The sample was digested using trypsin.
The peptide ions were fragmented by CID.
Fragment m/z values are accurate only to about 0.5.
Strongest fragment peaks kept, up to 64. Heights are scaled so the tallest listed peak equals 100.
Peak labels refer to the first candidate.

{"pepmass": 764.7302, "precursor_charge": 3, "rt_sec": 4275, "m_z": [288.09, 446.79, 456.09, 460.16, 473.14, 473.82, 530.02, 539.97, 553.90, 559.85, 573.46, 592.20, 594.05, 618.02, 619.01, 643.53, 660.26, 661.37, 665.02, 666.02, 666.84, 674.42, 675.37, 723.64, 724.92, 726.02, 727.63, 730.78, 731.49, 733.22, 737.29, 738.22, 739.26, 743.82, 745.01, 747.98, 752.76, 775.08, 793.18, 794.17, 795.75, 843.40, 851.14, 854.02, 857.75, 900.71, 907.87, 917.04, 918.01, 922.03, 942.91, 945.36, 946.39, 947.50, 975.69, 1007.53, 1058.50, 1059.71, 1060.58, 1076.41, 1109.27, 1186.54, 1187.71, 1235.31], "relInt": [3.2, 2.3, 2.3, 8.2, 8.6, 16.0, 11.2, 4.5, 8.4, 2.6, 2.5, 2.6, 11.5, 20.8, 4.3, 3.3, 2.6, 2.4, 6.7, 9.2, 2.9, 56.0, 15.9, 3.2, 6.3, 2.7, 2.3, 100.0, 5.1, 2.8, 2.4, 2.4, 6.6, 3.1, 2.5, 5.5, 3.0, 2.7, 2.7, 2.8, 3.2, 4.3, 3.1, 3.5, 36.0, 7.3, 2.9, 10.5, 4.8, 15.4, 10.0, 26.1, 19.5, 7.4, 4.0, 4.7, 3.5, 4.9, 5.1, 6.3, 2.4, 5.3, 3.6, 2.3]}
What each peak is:
m/z 288.09: y2
m/z 460.16: y4
m/z 473.14: y8++
m/z 530.02: y9++
m/z 553.90: b12++
m/z 592.20: b7
m/z 594.05: y10++
m/z 618.02: b13++
m/z 643.53: y11++
m/z 674.42: b14++
m/z 917.04: b18++
m/z 945.36: y8 or b19++
m/z 1007.53: b11
m/z 1058.50: y9
m/z 1186.54: y10
m/z 1187.71: y10 isotope
Top candidate: HGGAVGIDGQDVQLPFLQGDLR [0.99]
Modifications: none | Molecular formula: C100H158N30O32 | Calculated mass: 2291.1658 Da